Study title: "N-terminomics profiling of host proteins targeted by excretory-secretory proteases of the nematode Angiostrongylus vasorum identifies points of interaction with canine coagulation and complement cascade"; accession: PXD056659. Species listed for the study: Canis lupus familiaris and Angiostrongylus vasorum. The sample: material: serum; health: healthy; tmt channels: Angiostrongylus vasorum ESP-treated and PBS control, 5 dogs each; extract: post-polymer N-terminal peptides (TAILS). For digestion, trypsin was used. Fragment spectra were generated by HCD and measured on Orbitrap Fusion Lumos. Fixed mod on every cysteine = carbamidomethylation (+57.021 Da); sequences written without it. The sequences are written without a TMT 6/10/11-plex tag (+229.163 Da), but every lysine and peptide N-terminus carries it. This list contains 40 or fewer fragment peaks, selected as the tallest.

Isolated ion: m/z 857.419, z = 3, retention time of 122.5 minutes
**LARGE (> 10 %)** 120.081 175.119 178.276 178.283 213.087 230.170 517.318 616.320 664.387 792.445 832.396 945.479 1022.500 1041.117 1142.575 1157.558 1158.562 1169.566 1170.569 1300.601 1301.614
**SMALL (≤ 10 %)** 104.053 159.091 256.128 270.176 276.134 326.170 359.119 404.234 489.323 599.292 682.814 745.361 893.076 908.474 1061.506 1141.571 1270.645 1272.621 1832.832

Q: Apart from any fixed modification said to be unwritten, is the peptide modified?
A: Nope.

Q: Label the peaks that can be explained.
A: 175.119 [y1+], 616.320 [y5+], 745.361 [y6+], 832.396 [y7+], 945.479 [y8+], 1157.558 [y10+], 1270.645 [y11+], 404.234 [b2+], 517.318 [b3+], 664.387 [b4+], 792.445 [b5+], 1022.500 [b7+], 1169.566 [b8+], 1300.601 [b9+], 599.292 [y5-NH3+], 489.323 [a3+], 1141.571 [a8+], 1272.621 [a9+], 213.087 [PD internal], 256.128 [PGT internal], 276.134 [FQ internal], 326.170 [IPD internal], 359.119 [QDD internal], 104.053 [immonium M], 120.081 [immonium F], 159.091 [immonium W], 230.170 [cleaved tag], 1142.575 [a8+ isotope], 1158.562 [y10+ isotope], 1170.569 [b8+ isotope]

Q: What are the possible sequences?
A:
  SSIFQDDFMIPDISEPGTWR | 99%